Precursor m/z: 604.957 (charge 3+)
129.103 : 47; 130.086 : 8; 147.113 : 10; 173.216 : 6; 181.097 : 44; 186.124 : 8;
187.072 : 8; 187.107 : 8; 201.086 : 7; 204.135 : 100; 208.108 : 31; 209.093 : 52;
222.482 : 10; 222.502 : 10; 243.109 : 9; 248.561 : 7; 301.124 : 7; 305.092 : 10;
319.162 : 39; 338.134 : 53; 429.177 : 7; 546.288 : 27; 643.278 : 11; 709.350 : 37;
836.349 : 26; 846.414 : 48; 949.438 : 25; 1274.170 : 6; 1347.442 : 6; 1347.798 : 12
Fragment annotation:
m/z 147.113: y1 +K
m/z 204.135: y2 +G
m/z 319.162: y3 +D
m/z 546.288: y6 +GAV
m/z 709.350: y7 +Y
m/z 846.414: y8 +H
m/z 129.103: y1-H2O
m/z 130.086: y1-NH3
m/z 186.124: y2-H2O
m/z 187.107: y2-NH3
m/z 208.108: b2-H2O
m/z 209.093: b2-NH3
m/z 338.134: b3-NH3
m/z 836.349: b8-H2O
m/z 949.438: b9-H2O
m/z 187.072: int. GE
m/z 201.086: int. EA
m/z 243.109: int. NQ
m/z 429.177: int. GENQ
Potential peptides: {"QPEAGENQIHYGAVDGK": "90%"}
Molecular formula: C77H117N23O28
Intensity explained: 81%
Bonds covered: 6 of 16
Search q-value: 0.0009
Species: Sordaria macrospora
Precursor neutral mass: 1811.849 Da
Stretches of unproven order: Q1-I9, G12-V14

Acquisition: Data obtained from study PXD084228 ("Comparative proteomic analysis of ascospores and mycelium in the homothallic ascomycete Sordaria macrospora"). Species of origin: Sordaria macrospora. The study compares the proteomes of wild-type Sordaria macrospora sexual spores (ascospores) and vegetative mycelium to understand spore stress resistance. Three biological replicates per stage were analysed by label-free quantitative LC-MS after gel fractionation of each sample. Conditions of this sample: genotype: wild type; medium: SWG medium. Protein cleavage by trypsin. Instrument used: Q Exactive HF. Fragmentation used: HCD.